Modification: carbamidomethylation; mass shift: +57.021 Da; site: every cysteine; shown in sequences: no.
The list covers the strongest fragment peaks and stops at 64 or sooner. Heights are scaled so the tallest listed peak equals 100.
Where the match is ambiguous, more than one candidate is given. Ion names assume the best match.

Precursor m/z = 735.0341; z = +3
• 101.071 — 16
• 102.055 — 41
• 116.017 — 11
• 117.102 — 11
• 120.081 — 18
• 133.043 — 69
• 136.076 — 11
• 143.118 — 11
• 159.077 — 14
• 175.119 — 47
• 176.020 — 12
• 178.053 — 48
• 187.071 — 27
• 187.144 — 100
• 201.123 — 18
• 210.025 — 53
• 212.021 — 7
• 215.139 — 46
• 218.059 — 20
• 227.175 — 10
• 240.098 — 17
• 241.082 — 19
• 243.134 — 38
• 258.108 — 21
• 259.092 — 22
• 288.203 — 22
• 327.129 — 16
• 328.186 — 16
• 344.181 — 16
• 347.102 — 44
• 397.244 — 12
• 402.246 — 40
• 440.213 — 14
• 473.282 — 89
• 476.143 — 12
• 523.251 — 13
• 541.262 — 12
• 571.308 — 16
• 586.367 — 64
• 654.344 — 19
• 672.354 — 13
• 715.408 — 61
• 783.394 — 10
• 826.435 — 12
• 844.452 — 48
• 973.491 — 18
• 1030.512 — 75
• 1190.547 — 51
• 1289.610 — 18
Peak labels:
175.119	y1 +R
288.203	y2 +L
402.246	y3 +N
473.282	y4 +A
586.367	y5 +L
715.408	y6 +E
844.452	y7 +E
973.491	y8 +E
1030.512	y9 +G
1190.547	y10 +C
1289.610	y11 +V
215.139	b2 +TI
344.181	b3 +E
672.354	b6 +QSL
826.435	y7-H2O
541.262	b5-H2O
654.344	b6-H2O
187.144	a2
159.077	int GE-CO
187.071	int GE
201.123	int SL
218.059	int CG
227.175	int LL
240.098	int EQ-H2O
241.082	int EE-H2O
243.134	int IE
258.108	int EQ
259.092	int EE
347.102	int CGE
476.143	int CGEE
101.071	imm Q
102.055	imm E
133.043	imm C(cam)
Candidates: {"TIEQSLLEVCGEEELANLR": "99%"}
Error: -1.5 ppm | Intensity explained: 80% | Cleavages seen: 14 of 18 | Observed mass: 2202.080 Da | Order not shown by the fragments: T1-I2, Q4-L6, L7-E8

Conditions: Sample source (organism): Macrostomum lignano. Proteins were cut into peptides with trypsin. How were the spectra acquired? On Q Exactive, using HCD.